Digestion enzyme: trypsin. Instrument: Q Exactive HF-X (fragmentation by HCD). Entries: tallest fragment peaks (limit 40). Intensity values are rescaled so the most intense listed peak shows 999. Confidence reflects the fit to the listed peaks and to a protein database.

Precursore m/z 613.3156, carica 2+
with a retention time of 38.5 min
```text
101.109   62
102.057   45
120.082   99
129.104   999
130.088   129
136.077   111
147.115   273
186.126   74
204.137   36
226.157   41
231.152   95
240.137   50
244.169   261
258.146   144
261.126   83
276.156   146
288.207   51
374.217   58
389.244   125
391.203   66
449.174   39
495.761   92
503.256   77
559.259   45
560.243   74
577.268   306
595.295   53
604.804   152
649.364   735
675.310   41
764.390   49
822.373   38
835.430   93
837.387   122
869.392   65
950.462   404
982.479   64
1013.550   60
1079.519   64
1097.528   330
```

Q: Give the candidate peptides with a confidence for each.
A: KFDADPYLEK [0.99]

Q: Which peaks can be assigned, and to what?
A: y1 at 147.115, y2 at 276.156, y3 at 389.244, y5 at 649.364, y6 at 764.390, y7 at 835.430, y9 at 1097.528, b3 at 391.203, b5 at 577.268, b7 at 837.387, b9 at 1079.519, y1-H2O at 129.104, y1-NH3 at 130.088, y2-H2O at 258.146, b5-H2O at 559.259, b5-NH3 at 560.243, a1 at 101.109, precursor-NH3^2 at 604.804, internal PY at 261.126, internal FDAD at 449.174, internal PYLE at 503.256, Imm-E at 102.057, Imm-F at 120.082, Imm-Y at 136.077

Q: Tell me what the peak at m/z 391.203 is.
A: m/z 391.203 is due to b3, that is, the first 3 residues (KFD), charge 1+.

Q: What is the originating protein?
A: Exodeoxyribonuclease 7 large subunit (xseA, A0AB35FZW7, Leuconostoc gelidum), residues 20 to 29; it is shared, with other genes numbering 1.

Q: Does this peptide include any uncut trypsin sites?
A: Yes, 1: after K1.